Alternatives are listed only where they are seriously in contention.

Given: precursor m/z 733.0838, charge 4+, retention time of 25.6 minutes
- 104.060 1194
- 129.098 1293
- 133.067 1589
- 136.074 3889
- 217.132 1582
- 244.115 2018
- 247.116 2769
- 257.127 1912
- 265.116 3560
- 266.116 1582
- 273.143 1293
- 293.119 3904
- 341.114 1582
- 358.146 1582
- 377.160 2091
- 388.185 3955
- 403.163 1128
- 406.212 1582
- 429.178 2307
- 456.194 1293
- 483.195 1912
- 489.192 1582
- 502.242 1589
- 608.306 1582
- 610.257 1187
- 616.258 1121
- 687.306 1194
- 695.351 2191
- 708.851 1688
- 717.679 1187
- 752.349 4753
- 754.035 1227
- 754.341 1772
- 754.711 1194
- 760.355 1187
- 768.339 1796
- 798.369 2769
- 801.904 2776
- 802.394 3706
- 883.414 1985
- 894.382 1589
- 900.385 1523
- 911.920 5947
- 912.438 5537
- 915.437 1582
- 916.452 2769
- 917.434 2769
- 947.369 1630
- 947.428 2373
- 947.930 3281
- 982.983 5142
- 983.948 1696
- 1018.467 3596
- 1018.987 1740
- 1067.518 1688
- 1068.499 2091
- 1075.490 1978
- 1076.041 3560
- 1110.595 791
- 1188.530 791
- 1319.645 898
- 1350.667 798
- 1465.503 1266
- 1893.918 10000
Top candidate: EYLMDQNAAAGYVSGYKGKDTYDQNK - 0.99
Chemical formula: C127H189N33O45S
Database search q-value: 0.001
From protein: p25-alpha (X801_10854, A0A1S8WGG2)
Protein's organism: Opisthorchis viverrini
Matched peaks: {"136.074": "imm(Y)", "244.115": "y4-NH3^2", "257.127": "int(NAA)", "265.116": "a2", "293.119": "b2", "388.185": "b3-H2O", "406.212": "int(GYKG)", "708.851": "y12^2", "752.349": "y13^2", "768.339": "y6", "798.369": "y22^3", "801.904": "y14^2", "883.414": "y15^2", "894.382": "b7", "911.920": "y16^2", "982.983": "y18^2", "1068.499": "y9", "1075.490": "y20^2", "1188.530": "y22-NH3^2", "1893.918": "y17"}

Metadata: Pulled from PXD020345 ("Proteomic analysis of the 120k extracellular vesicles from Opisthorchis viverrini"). organism=Opisthorchis viverrini. Recorded for this sample: material: 120k extracellular vesicles from adult worm excretory/secretory products; medium: RPMI 1640 with 1% glucose; extract: surface peptides (trypsin shaving). The enzyme used for digestion was trypsin. Data were collected on TripleTOF 6600.